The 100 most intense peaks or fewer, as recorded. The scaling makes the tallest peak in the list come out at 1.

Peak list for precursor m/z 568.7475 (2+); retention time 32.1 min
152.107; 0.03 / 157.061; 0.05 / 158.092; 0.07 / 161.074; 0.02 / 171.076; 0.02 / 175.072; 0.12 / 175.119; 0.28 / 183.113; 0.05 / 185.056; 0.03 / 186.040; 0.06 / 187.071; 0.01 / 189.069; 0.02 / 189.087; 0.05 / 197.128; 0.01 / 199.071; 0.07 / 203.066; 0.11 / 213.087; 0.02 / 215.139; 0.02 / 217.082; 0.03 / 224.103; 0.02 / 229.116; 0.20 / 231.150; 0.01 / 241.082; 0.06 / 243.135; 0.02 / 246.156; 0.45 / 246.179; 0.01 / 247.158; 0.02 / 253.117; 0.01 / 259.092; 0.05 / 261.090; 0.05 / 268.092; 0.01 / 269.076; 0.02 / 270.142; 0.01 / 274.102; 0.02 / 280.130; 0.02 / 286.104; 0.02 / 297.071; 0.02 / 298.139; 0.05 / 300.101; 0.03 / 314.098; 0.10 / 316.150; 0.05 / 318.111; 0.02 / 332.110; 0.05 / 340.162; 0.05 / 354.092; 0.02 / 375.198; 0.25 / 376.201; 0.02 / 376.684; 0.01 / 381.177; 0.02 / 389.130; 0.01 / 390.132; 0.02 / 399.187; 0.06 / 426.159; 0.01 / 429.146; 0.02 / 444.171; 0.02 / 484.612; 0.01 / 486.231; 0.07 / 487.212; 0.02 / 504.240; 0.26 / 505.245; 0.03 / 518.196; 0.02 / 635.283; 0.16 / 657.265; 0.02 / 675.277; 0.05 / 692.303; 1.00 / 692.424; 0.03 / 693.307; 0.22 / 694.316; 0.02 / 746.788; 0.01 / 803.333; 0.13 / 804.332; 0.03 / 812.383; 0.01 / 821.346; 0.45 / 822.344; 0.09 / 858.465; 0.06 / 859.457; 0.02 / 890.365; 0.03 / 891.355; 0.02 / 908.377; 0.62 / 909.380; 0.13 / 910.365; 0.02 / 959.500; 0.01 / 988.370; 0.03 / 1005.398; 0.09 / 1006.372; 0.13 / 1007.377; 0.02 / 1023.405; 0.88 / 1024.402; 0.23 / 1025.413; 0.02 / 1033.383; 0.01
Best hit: LN(+0.98)SEGMEEAR [high, 99%]
Formula: C44H73N13O20S | Explained intensity: 88% | Source protein: Bisphosphoglycerate mutase (BPGM, P07738) | Neutral mass: 1135.480 Da | Residues the ladder does not order: none
Fragment assignments: 158.09 [y1-NH3]; 161.07 [int(GM-CO)]; 175.07 [int(N(+0.98)S-CO)]; 175.12 [y1]; 185.06 [int(N(+0.98)S-H2O)]; 187.07 [int(EG)]; 189.07 [int(GM)]; 189.09 [int(SE-CO)]; 199.07 [int(SE-H2O)]; 203.07 [int(N(+0.98)S)]; 217.08 [int(SE)]; 229.12 [b2]; 241.08 [int(EE-H2O)]; 246.16 [y2]; 247.16 [y2 iso1]; 259.09 [int(EE)]; 261.09 [int(ME)]; 274.10 [int(SEG)]; 298.14 [b3-H2O]; 300.10 [int(EGM-H2O)]; 314.10 [int(N(+0.98)SE-H2O)]; 316.15 [b3]; 318.11 [int(EGM)]; 332.11 [int(N(+0.98)SE)]; 375.20 [y3]; 376.20 [y3 iso1]; 389.13 [int(N(+0.98)SEG)]; 390.13 [int(MEE)]; 486.23 [y4-H2O]; 487.21 [y4-NH3]; 504.24 [y4]; 505.25 [y4 iso1]; 635.28 [y5]; 675.28 [y6-NH3]; 692.30 [y6]; 693.31 [y6 iso1]; 694.32 [y6 iso2]; 803.33 [y7-H2O]; 804.33 [y7-H2O iso1]; 821.35 [y7]; 822.34 [y7 iso1]; 890.37 [y8-H2O]; 908.38 [y8]; 909.38 [y8 iso1]; 1005.40 [y9-H2O]; 1006.37 [y9-NH3]; 1007.38 [y9-NH3 iso1]; 1023.41 [y9]; 1024.40 [y9 iso1]; 1025.41 [y9 iso2]

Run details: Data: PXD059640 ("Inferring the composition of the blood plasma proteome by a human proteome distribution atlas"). The origin of the sample is Homo sapiens. The study builds a proteome atlas of 18 human organs and 8 abundant blood cell types to infer which organs and cells contribute proteins to blood plasma, and applies organ-enriched protein panels to plasma from patient cohorts such as sepsis, pancreatitis and myocardial injury. These runs are gel-slice fractions of an erythrocyte lysate from a healthy donor. Protease used: trypsin. Fragmentation was carried out by HCD, with Q Exactive as the instrument.